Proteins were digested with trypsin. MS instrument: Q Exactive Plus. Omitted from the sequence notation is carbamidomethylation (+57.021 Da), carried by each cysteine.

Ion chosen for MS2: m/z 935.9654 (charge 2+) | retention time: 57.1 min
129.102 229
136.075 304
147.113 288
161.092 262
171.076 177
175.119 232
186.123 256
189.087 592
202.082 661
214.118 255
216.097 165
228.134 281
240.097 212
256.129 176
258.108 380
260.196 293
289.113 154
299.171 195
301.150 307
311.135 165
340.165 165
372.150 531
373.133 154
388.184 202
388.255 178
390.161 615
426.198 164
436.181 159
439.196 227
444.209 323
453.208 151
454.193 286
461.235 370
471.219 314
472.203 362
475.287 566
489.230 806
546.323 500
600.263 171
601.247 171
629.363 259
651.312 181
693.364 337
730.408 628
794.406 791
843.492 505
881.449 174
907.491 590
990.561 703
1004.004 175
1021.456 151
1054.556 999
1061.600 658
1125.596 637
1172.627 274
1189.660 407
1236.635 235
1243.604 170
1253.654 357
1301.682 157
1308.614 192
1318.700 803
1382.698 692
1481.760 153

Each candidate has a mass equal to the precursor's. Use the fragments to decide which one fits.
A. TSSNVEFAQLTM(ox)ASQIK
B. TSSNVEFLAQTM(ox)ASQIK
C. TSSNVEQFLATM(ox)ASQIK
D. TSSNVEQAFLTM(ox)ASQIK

Choice D (TSSNVEQAFLTM(ox)ASQIK). Matched b and y ions stand at 14 for A, 13 for B, 14 for C and 16 for D.

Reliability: confident
Ions assigned:
| m/z | ion |
|---|---|
| 147.113 | y1 |
| 260.196 | y2 |
| 388.255 | y3 |
| 475.287 | y4 |
| 546.323 | y5 |
| 693.364 | y6 |
| 794.406 | y7 |
| 907.491 | y8 |
| 1054.556 | y9 |
| 1125.596 | y10 |
| 1253.654 | y11 |
| 1382.698 | y12 |
| 1481.760 | y13 |
| 189.087 | b2 |
| 390.161 | b4 |
| 489.230 | b5 |
| 129.102 | y1-H2O |
| 629.363 | y6-CH4SO |
| 730.408 | y7-CH4SO |
| 843.492 | y8-CH4SO |
| 990.561 | y9-CH4SO |
| 1061.600 | y10-CH4SO |
| 1189.660 | y11-CH4SO |
| 1236.635 | y11-NH3 |
| 1318.700 | y12-CH4SO |
| 171.076 | b2-H2O |
| 258.108 | b3-H2O |
| 372.150 | b4-H2O |
| 373.133 | b4-NH3 |
| 471.219 | b5-H2O |
| 472.203 | b5-NH3 |
| 600.263 | b6-H2O |
| 601.247 | b6-NH3 |
| 161.092 | a2 |
| 461.235 | a5 |
| 186.123 | NV-CO internal |
| 202.082 | SN internal |
| 214.118 | NV internal |
| 216.097 | SQ internal |
| 289.113 | SSN internal |
| 301.150 | SNV internal |
| 388.184 | SSNV internal |